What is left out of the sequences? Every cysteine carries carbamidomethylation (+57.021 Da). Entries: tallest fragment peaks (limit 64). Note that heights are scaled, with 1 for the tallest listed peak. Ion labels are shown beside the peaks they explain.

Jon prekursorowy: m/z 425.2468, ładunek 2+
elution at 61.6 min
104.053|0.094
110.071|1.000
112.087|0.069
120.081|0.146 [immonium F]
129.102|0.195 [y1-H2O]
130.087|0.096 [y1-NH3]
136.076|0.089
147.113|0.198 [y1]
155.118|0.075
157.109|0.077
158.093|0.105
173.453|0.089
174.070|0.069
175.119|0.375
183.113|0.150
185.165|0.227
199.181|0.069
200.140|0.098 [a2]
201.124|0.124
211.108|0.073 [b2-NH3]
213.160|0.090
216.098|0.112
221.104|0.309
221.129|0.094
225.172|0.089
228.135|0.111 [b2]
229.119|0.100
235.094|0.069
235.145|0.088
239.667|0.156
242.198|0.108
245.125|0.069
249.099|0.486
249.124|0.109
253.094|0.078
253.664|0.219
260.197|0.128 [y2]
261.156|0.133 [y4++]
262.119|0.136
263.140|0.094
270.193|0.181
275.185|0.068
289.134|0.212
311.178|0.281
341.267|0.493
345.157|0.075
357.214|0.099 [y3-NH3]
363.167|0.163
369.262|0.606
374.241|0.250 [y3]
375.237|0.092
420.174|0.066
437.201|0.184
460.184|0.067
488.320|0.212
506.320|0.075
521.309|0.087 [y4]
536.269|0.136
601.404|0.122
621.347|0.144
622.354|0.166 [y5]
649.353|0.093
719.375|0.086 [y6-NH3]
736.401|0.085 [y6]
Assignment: INTFNLK
Probability correct: 99%
Formula: C39H64N10O11 | Monoisotopic mass: 848.4756 Da | Precursor mass error: +4.0 ppm | Explained intensity: 19% | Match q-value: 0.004 | Organism: Fusobacterium nucleatum | Measured neutral mass: 848.479 Da | Order not shown by the fragments: none
Probably mixed in: RLVHDLVMMR, charge 3, m/z 423.90; its peaks: y1 175.119, b2 270.193, b3 369.262, y3 437.201, b4 506.320, y4 536.269, b5 621.347, y5 649.353

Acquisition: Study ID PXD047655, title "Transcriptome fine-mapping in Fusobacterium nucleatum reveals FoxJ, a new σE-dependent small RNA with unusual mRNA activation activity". The biological material was derived from Fusobacterium nucleatum subsp. nucleatum ATCC 23726. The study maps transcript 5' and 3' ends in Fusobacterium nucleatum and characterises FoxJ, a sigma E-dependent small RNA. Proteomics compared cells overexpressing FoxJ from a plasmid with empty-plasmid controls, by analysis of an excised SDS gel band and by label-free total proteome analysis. Recorded for this sample: strain: ATCC 23726; material: cells; genome: NZ_CP028109.1. Proteins were proteolysed with trypsin. Setup: Orbitrap Fusion, HCD.